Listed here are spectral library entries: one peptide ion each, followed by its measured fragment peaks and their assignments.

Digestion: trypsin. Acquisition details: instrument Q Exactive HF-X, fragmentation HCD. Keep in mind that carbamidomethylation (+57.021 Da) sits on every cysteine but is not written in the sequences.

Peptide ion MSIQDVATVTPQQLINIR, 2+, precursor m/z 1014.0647
101.07=7 (immonium Q)
112.62=28
112.73=8
120.08=8
129.10=8
133.09=8
147.11=12
175.12=9 (y(1))
187.15=16
197.13=20
215.14=18
219.08=7 (b(2))
226.09=15
231.10=7
234.15=8
242.15=7
243.11=10
244.10=18
291.17=11
300.95=8
314.16=11 (b(3)-H2O)
326.18=10
329.19=7 (int(SIQ))
343.17=10 (int(QDV))
351.21=8
357.18=10 (int(IQD))
396.23=8
398.14=6
402.25=19 (y(3))
444.22=8 (int(SIQD))
460.23=8 (b(4))
486.23=7
488.31=9
496.14=7
513.16=29
514.15=8
515.34=6 (y(4))
523.26=8
525.28=18
557.24=8 (b(5)-H2O)
575.25=19 (b(5))
580.28=39
586.30=15
596.31=10
612.23=11
613.22=6
614.32=6
619.39=6
638.29=10
654.32=18
655.32=24
674.33=9 (b(6))
693.37=11
699.36=17
732.41=10
740.41=11
750.38=9
751.38=19
764.40=9
767.40=17
768.41=47
828.40=10 (b(8)-H2O)
830.93=10
839.48=9 (y(15)-H2O^2)
845.50=9
850.45=13
851.44=9
866.47=8
867.48=45
887.47=6
927.47=8 (b(9)-H2O)
935.56=9
968.56=6
981.60=70 (y(8))
982.99=16
995.58=12
996.57=12
998.51=11
1026.05=9
1039.59=6
1082.65=100 (y(9))
1083.07=7
1134.54=9
1140.58=8
1141.09=14
1151.56=19
1176.11=12
1176.60=21
1181.72=33 (y(10))
1226.62=15
1250.64=17
1282.77=42 (y(11))
1348.18=6
1353.80=63 (y(12))
1397.70=34
1433.73=6
1452.87=10 (y(13))
1547.78=7
1567.91=12 (y(14))
1660.85=7
Conf.: firm, 99%

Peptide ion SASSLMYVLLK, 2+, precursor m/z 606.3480
102.06=2
107.07=1
109.03=2
109.07=2
111.05=9
113.06=5
117.09=2
120.08=2
125.06=2
126.13=4
127.08=2
129.10=4 (y(1)-H2O)
130.09=3 (y(1)-NH3)
131.07=6
131.08=24 (a(2))
133.09=100
136.08=1 (immonium Y)
137.06=8
139.08=2
144.08=2
147.12=5 (y(1))
151.10=6
153.06=2
155.07=12
156.08=1
157.09=3
157.14=1
159.08=16 (b(2))
159.09=2
175.10=8
177.10=2
177.11=29
181.09=2
195.13=12
197.11=2
199.10=13
201.11=2
206.12=3
216.72=3
217.11=2
219.12=4
221.14=4
223.16=1
225.12=2
227.18=1
228.10=3 (b(3)-H2O)
228.13=2
235.12=2
239.15=12
241.14=1
243.13=11
245.14=2
246.11=3 (b(3))
250.14=2
260.20=5 (y(2))
261.14=2
265.17=1
269.14=3
270.15=3
279.15=1
283.18=6
285.14=2
287.15=11
291.17=6
297.12=2
300.95=4
313.17=2
315.13=4 (b(4)-H2O)
315.23=14
323.18=2
327.20=6
331.18=8
367.20=1
371.23=5
373.28=6 (y(3))
375.21=6
394.18=2 (int(MYV))
410.21=2
411.23=2
415.26=3
418.59=2
418.66=1
419.23=5
428.22=2 (b(5)-H2O)
455.26=2
463.26=2
472.36=2 (y(4))
499.28=1
507.27=3 (int(LMYV))
518.80=1 (y(9)-NH3^2)
543.31=2
560.29=2
620.36=2
635.42=7 (y(5))
681.33=1
686.41=1
766.46=12 (y(6))
879.54=4 (y(7))
966.58=3 (y(8))
1053.61=8 (y(9))
Conf.: firm, 99%

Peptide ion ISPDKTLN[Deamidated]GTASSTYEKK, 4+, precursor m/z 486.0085
101.07=10
102.06=12 (immonium E)
104.05=12
110.07=11
129.07=9
129.10=100 (y(1)-H2O)
130.09=17 (y(1)-NH3)
136.08=38 (immonium Y)
147.08=6
147.12=34 (y(1))
157.10=9 (int(SP-CO))
157.14=30
159.08=9 (int(GT))
173.13=86 (a(2))
175.12=21
185.09=11 (int(SP))
185.13=27
185.17=30
187.15=12 (int(TL-CO))
201.13=69 (b(2))
213.09=14 (int(PD))
213.16=9
215.14=11 (int(TL))
218.15=12
226.12=8
240.14=17 (int(EK-H2O))
244.13=9 (int(DK))
247.08=7
256.09=7
258.15=8 (int(EK))
264.17=8
267.12=9
275.21=33 (y(2))
284.09=11
300.92=13
302.10=13
312.68=9 (b(6)-H2O^2)
321.68=8 (b(6)^2)
334.69=7 (y(5)^2)
335.68=21
341.19=9 (int(PDK))
386.25=7 (y(3)-H2O)
390.88=10
404.26=9 (y(3))
405.71=13
421.72=19 (y(7)^2)
431.47=7
435.98=17 (y(16)^4)
436.23=16 (y(16)^4+i)
441.22=11
442.23=6 (int(PDKT))
449.23=10
457.24=13 (y(8)^2)
466.25=11
476.77=11
477.28=18
480.27=10
484.33=11
507.76=8 (y(9)^2)
515.28=9
515.78=11
536.27=11 (y(10)^2)
555.31=6
561.80=10
564.82=6
565.31=10
565.82=12
567.32=26 (y(4))
574.96=20
580.97=33 (y(16)^3)
588.32=6
592.30=9
593.79=14 (y(11)^2)
597.32=25
609.98=9 (y(17)^3)
621.84=8
622.33=10
622.83=14
623.34=16
632.84=32
642.82=8
650.34=6 (y(12)^2)
658.35=7
668.38=17 (y(5))
669.37=8
670.35=6 (int(PDKTLN[Deamidated]))
700.86=7 (y(13)^2)
703.36=8
712.42=12
755.41=31 (y(6))
760.37=48 (b(15)-H2O^2)
764.91=10 (y(14)^2)
822.42=11 (y(15)^2)
831.43=7
841.47=14
842.44=60 (y(7))
873.45=6
913.47=25 (y(8))
1071.54=10 (y(10))
1186.58=6 (y(11))
Conf.: firm, 99%

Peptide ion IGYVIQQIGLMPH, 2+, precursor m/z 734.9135
101.07=3 (immonium Q)
104.05=4 (immonium M)
110.07=9 (immonium H)
120.08=4
129.10=6
136.08=91 (immonium Y)
147.11=3
156.08=39 (y(1))
169.14=3
171.12=7 (b(2))
175.12=3
183.15=19
185.17=4 (int(VI-CO))
187.15=4
193.10=3 (int(GY-CO))
199.18=8
211.15=10
213.16=4 (int(VI))
217.14=4 (int(LM-CO))
221.10=8 (int(GY))
227.18=5
229.12=8
235.12=25 (y(2)-H2O)
235.15=14 (int(YV-CO))
242.15=9 (int(IQ))
244.10=4
245.13=5 (int(LM))
246.09=3
253.13=100 (y(2))
257.13=4 (int(QQ))
263.14=8 (int(YV))
289.16=10
300.93=8
301.19=15
320.16=24 (int(GYV))
334.18=71 (b(3))
340.19=5
341.22=3 (int(VIQ))
342.21=18
345.23=6
357.18=6
370.21=10 (int(IQQ))
384.18=24 (y(3))
395.24=3
405.26=34 (a(4))
410.21=5
419.27=3
433.25=37 (b(4))
447.27=3
454.23=11
462.24=3 (y(8)^2)
497.26=4 (y(4))
501.32=4
515.34=5
518.34=7 (a(5))
522.31=3
523.30=12
526.28=3
539.32=6
540.32=7
543.30=4
544.29=3
546.34=5 (b(5))
554.28=34 (y(5))
561.31=4
567.32=7
614.41=7
653.42=5
654.34=4
667.37=19 (y(6))
671.36=8
672.36=4
674.39=4 (b(6))
688.40=4
689.38=3
691.42=3
720.40=3
777.42=5
778.40=12 (y(7)-NH3)
784.45=9 (b(7)-H2O)
785.44=4
786.46=7
795.43=12 (y(7))
802.46=8 (b(7))
809.45=4
818.46=21
884.54=15
905.48=8
906.46=21 (y(8)-NH3)
915.54=4 (b(8))
923.49=18 (y(8))
932.51=4
972.55=3
996.56=3
997.04=3
1013.59=23
1036.57=33 (y(9))
1069.56=3
1126.67=6
1135.65=10 (y(10))
Conf.: firm, 99%